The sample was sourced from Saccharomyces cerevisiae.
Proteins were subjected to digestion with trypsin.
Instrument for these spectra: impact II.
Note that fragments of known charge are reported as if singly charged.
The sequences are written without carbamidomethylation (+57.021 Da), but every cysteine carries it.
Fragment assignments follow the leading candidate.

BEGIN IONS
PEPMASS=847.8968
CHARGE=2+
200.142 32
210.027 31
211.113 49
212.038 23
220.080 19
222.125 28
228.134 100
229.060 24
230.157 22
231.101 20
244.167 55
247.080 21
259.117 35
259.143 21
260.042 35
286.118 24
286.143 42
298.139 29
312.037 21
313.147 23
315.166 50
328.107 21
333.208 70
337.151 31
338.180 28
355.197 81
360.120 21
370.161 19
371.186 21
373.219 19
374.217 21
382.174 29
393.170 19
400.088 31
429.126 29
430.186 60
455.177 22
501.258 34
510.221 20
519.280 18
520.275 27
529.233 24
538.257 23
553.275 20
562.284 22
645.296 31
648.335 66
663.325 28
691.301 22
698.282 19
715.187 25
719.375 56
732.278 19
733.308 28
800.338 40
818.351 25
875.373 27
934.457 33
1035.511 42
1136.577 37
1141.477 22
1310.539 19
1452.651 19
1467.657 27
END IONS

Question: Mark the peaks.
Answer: y2 at 244.167, y4 at 501.258, y5 at 648.335, y6 at 719.375, y8 at 934.457, y9 at 1035.511, y10 at 1136.577, y13 at 1467.657, b2 at 228.134, b3 at 315.166, b4 at 430.186, y3-18 at 355.197, b3-17 at 298.139, a2 at 200.142

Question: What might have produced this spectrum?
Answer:
- NLSDETTSQAFQEPK, 0.99

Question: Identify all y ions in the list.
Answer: y2, y4, y5, y6, y8, y9, y10 and y13.

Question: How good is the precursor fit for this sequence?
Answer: By calculation the m/z is 847.8970, which means an error of -0.3 ppm.

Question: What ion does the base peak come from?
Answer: m/z: 228.134 | Ion: b2 | Description: the first 2 residues (NL), charge 1+

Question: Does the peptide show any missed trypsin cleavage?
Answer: Count: 0.